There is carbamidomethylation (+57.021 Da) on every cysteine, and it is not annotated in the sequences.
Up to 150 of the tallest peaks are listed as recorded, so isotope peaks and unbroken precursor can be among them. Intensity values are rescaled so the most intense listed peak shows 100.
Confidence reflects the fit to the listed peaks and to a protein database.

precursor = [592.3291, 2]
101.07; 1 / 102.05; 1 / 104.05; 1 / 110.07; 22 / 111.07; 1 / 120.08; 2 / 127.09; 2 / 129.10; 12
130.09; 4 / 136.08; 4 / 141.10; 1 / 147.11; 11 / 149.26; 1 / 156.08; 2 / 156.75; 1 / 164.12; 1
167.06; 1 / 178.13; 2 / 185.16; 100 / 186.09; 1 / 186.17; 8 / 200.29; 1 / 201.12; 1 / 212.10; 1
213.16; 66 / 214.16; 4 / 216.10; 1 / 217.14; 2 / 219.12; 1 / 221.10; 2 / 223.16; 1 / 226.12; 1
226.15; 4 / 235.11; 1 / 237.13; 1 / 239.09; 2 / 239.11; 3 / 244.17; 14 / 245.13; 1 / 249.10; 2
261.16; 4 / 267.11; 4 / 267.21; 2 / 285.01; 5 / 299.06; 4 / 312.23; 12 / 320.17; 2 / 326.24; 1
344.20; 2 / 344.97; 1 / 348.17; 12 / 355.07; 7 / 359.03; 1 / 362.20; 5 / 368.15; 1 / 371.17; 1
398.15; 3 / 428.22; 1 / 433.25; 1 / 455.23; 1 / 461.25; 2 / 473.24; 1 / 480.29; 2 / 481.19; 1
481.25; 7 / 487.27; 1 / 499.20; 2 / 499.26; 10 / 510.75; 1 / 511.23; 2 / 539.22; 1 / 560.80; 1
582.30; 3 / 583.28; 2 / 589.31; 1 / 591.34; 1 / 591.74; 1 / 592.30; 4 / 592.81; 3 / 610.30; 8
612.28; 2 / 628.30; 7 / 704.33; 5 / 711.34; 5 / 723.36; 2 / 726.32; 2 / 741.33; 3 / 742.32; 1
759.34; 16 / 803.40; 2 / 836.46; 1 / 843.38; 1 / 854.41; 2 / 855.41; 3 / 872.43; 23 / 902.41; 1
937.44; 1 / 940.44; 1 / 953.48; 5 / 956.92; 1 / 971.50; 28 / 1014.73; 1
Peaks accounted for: 147.11 (y1), 261.16 (y2), 362.20 (y3), 499.26 (y4), 628.30 (y5), 759.34 (y6), 872.43 (y7), 971.50 (y8), 213.16 (b2), 312.23 (b3), 129.10 (y1-18), 130.09 (y1-17), 481.25 (y4-18), 610.30 (y5-18), 741.33 (y6-18), 742.32 (y6-17), 371.17 (y6-18(2+)), 855.41 (y7-17), 953.48 (y8-18), 185.16 (a2), 216.10 (TN internal), 217.14 (LM-28 internal), 221.10 (HT-18 internal), 239.11 (HT internal), 245.13 (LM internal), 249.10 (EH-18 internal), 267.11 (EH internal), 326.24 (IVL internal), 344.20 (VLM internal), 368.15 (EHT internal), 398.15 (MEH internal), 473.24 (VLME internal), 499.20 (MEHT internal), 511.23 (LMEH internal), 102.05 (imm(E)), 104.05 (imm(M)), 110.07 (imm(H)), 111.07 (imm(H) M+1), 186.17 (a2 M+1), 214.16 (b2 M+1)
Rank 1: VIVLMEHTNK, almost certain, 99%
Formula: C52H90N14O15S | Theoretical neutral mass: 1182.6431 Da | Explained intensity: 75% | Backbone bonds with an ion: 8 of 9 | Observed mass: 1182.644 Da | Order not fixed by the main ion series: V1-I2

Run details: Proteins were digested with trypsin. The instrument used was Q Exactive. Fragment m/z values are singly charged equivalents where a charge could be assigned, and as recorded otherwise.